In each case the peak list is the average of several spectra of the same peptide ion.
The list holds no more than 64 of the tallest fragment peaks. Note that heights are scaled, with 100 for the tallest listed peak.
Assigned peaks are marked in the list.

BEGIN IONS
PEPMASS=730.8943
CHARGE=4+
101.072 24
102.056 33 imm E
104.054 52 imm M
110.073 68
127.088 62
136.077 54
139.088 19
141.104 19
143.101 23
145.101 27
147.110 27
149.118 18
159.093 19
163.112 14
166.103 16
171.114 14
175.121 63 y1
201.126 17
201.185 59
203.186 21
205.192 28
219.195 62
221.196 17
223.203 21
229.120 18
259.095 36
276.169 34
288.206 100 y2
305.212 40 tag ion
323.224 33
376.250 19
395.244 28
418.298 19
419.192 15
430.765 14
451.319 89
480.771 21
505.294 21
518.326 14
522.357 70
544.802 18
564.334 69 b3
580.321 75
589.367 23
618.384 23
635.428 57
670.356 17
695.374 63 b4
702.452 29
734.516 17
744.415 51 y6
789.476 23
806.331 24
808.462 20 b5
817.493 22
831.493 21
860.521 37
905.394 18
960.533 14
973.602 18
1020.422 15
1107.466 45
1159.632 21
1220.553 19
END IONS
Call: [iTRAQ8plex]-STAMLTTFNEVNMK[iTRAQ8plex]PIMDLR
Probability: 90%
Modifications: an iTRAQ 8-plex tag on the N-terminus and an iTRAQ 8-plex tag on K14
Calculated monoisotopic mass: 2919.5482 Da
Backbone bonds with an ion: 6 of 19
Protein: Dihydrolipoyllysine-residue succinyltransferase component of 2-oxoglutarate dehydrogenase complex (sucB, P0AFG6)
Protein positions: 198-217
Order not fixed by the main ion series: S1-A3, T6-K14, P15-D18

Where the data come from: The origin of the sample is Escherichia coli. Fragmentation type: HCD.